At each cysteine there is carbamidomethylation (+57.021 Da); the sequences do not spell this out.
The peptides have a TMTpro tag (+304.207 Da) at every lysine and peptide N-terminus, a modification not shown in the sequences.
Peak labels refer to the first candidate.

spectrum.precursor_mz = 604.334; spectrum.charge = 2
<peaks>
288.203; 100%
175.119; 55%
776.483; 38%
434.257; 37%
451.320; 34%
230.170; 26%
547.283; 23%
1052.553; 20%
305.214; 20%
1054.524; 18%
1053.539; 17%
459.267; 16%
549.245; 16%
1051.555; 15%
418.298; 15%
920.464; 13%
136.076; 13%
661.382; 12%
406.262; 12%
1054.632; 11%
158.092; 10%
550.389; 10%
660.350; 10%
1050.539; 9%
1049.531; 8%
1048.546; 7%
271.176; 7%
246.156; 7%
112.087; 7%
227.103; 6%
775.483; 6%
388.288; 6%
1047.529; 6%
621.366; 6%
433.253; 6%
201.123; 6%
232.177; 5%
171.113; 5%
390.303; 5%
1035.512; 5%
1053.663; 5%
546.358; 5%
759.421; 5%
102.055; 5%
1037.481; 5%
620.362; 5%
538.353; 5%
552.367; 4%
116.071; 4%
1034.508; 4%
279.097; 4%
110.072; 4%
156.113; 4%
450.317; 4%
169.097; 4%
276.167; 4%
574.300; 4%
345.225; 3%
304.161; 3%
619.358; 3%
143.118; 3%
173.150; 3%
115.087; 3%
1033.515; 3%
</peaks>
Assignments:
y(1) 175.12
y(2) 288.20
y(4) 459.27
b(1) 418.30
b(6) 920.46
y(1)-NH3 158.09
y(2)-NH3 271.18
a(1) 390.30
E immonium 102.06
R-NH3 immonium 112.09
cleaved tag 305.21
Rank 1: LESDGNIR (possible, 60%) / LESDGNLR (unlikely, 35%)
These differ only by I and L, which have the same mass.
Precursor neutral mass: 1206.653 Da

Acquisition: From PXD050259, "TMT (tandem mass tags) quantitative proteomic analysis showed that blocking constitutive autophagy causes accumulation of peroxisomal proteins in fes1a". Sampled organism(s): Arabidopsis thaliana. enzyme=trypsin. Acquisition details: instrument Q Exactive HF, fragmentation HCD.